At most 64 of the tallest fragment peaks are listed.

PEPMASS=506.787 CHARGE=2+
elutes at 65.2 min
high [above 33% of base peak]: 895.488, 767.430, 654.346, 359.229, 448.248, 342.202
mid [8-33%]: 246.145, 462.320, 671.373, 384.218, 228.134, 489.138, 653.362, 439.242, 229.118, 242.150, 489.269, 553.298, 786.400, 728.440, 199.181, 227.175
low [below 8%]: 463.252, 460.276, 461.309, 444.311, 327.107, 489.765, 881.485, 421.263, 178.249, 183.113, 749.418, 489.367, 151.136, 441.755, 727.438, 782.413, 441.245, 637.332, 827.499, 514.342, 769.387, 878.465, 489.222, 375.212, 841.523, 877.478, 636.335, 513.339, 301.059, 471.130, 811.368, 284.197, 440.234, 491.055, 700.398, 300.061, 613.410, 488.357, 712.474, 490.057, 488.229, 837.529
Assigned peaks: 246.145 is y2 +QV, 359.229 is y3 +L, 460.276 is y4 +T, 671.373 is y6 +PN, 786.400 is y7 +D, 227.175 is b2 +LI, 342.202 is b3 +D, 553.298 is b5 +PN, 654.346 is b6 +T, 767.430 is b7 +L, 895.488 is b8 +Q, 228.134 is y2-H2O, 229.118 is y2-NH3, 653.362 is y6-H2O, 636.335 is b6-H2O, 749.418 is b7-H2O, 877.478 is b8-H2O, 878.465 is b8-NH3, 199.181 is a2, 242.150 is internal-LQ
Best match: LIDPNTLQV, almost certain, 99%
PTMs: none; Formula: C45H77N11O15; Matched intensity: 64%; Bonds covered: 6 of 8; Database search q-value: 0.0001; Protein match: 60S ribosomal export protein NMD3 (NMD3, Q96D46); Protein positions: 283-291; Taxon: Homo sapiens; Observed mass: 1011.559 Da

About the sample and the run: Origin (species): Homo sapiens. Sample details: material: CD34-enriched hematopoietic progenitor cells from mobilized blood; clinical group: benign (no hematological malignancy); extract: HLA class I peptides (W6/32 immunoaffinity); method: nano-LC-MS/MS, Orbitrap Fusion Lumos, CID, positive. The peptides under study were measured in the absence of a protease digestion step. Fragmentation by CID.